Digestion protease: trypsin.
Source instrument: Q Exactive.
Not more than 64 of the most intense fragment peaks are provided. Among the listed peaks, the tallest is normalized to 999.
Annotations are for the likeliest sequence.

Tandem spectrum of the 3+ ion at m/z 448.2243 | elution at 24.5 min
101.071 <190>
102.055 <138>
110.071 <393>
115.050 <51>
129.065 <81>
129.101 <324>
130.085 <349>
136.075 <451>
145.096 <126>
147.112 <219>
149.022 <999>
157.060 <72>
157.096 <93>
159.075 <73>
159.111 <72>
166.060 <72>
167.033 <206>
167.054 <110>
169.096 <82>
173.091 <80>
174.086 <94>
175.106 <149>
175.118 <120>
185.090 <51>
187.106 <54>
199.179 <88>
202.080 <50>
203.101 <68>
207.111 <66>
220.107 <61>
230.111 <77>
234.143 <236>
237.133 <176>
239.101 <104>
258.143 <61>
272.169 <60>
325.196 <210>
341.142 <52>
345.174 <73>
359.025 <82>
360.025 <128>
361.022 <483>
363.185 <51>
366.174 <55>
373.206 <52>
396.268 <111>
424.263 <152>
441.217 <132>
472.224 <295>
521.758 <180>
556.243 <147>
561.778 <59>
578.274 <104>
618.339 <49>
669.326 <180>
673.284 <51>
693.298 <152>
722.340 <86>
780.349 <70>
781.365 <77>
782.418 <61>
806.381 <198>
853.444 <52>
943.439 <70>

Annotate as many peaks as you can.
147.112 [y1]; 234.143 [y2]; 363.185 [y3]; 578.274 [y5]; 693.298 [y6]; 806.381 [y7]; 943.439 [y8]; 472.224 [y8^2+]; 521.758 [y9^2+]; 202.080 [b2]; 129.101 [y1-18]; 130.085 [y1-17]; 345.174 [y3-18]; 173.091 [y3-18^2+]; 174.086 [a2]; 366.174 [int(HLD)]; 101.071 [immonium Q]; 102.055 [immonium E]; 110.071 [immonium H]

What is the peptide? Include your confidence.
NSVVHLDSQESK (confidence 99%)

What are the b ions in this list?
b2.

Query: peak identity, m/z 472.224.
That's y8^2+ at m/z 472.224, in other words the last 8 residues (HLDSQESK), charge 2+.

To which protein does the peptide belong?
Nipsnap homolog 3A (C. elegans) (NIPSNAP3B, A0A671TW62), residues 228 to 239.

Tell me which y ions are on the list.
y1, y2, y3, y5, y6, y7, y8 and y9.